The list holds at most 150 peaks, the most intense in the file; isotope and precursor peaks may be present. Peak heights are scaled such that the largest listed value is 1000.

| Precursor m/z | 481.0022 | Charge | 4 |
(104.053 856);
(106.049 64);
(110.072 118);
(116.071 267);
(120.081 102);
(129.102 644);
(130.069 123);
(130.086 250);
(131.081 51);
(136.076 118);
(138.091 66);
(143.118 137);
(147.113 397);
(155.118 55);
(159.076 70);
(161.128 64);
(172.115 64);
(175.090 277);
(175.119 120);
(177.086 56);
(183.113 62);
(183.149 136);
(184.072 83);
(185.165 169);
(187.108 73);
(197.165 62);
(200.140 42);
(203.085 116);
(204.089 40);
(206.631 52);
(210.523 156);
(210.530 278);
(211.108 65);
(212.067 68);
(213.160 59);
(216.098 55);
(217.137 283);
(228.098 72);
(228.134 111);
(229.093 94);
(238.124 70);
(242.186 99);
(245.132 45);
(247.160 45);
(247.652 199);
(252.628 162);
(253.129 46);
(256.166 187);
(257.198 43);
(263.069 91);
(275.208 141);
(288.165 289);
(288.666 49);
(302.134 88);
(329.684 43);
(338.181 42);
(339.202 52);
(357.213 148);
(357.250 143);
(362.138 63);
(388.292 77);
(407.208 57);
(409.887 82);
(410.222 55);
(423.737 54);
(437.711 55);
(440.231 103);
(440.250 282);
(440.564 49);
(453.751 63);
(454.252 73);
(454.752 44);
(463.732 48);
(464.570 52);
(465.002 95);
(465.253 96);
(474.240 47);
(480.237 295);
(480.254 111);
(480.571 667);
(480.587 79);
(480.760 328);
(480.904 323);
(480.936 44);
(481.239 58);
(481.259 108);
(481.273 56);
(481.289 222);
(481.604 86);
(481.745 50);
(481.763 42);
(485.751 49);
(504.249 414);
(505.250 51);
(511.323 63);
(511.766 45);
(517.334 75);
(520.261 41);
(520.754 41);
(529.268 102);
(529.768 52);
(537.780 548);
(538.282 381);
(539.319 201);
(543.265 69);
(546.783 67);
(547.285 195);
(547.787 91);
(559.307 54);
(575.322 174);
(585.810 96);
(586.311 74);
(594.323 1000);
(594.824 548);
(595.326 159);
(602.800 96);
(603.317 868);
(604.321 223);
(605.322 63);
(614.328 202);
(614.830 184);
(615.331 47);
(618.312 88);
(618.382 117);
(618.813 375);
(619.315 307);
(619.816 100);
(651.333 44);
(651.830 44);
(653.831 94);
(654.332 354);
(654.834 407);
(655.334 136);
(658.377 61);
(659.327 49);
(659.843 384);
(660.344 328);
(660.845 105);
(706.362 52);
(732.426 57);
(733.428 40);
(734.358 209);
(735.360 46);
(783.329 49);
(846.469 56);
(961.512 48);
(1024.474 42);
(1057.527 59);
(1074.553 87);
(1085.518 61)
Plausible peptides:
* KIDM(ox)VMINNNNTELKK (confidence 99%)
Modifications: oxidation on M4
Theoretical neutral mass: 1919.9809 Da
Mass error: -0.6 ppm
Matched intensity: 49%
Bond coverage: 13 of 15
Source protein: Oligopeptide-binding protein OppA (oppA, P24141)
Location: 247-262
Organism: Bacillus subtilis
Precursor neutral mass: 1919.980 Da
Interpreted peaks: 104.053 -> imm M, 129.102 -> y1-H2O, 130.086 -> y1-NH3, 147.113 -> y1, 200.140 -> int(IN-CO), 216.098 -> int(NT), 217.137 -> int(MI-CO), 228.134 -> int(IN), 229.093 -> int(NN), 242.186 -> b2, 245.132 -> int(MI), 252.628 -> b4++, 253.129 -> b4++ isotope, 257.198 -> y2-H2O, 263.069 -> int(DM(ox)), 275.208 -> y2, 339.202 -> b3-H2O, 357.213 -> b3, 362.138 -> int(DM(ox)V), 388.292 -> y3, 423.737 -> y7++, 440.231 -> y11+++, 440.250 -> b4-CH4SO, 440.564 -> y11+++ isotope, 465.002 -> prec-CH4SO++++, 465.253 -> prec-CH4SO++++ isotope, 504.249 -> b4, 505.250 -> b4 isotope, 517.334 -> y4, 537.780 -> y9++, 538.282 -> y9++ isotope, 539.319 -> b5-CH4SO, 575.322 -> a5, 585.810 -> y10-NH3++, 586.311 -> y10-NH3++ isotope, 594.323 -> y10++, 594.824 -> y10++ isotope, 595.326 -> y10++ 2nd isotope, 603.317 -> b5, 604.321 -> b5 isotope, 605.322 -> b5 2nd isotope, 618.382 -> y5, 651.333 -> y11-NH3++, 651.830 -> y11-NH3++ isotope, 659.843 -> y11++, 660.344 -> y11++ isotope, 660.845 -> y11++ 2nd isotope, 706.362 -> a6, 732.426 -> y6, 733.428 -> y6 isotope, 734.358 -> b6, 735.360 -> b6 isotope, 846.469 -> y7, 1074.553 -> y9

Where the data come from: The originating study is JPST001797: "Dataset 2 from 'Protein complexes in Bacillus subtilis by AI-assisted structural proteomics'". The origin of the sample is Bacillus subtilis subsp. subtilis str. 168. Conditions of this sample: strain: 168; material: cell debris (insoluble fraction); treatment: in-cell crosslinking with DSSO; fraction: SCX 14. The digestion used trypsin. MS instrument: Q Exactive HF.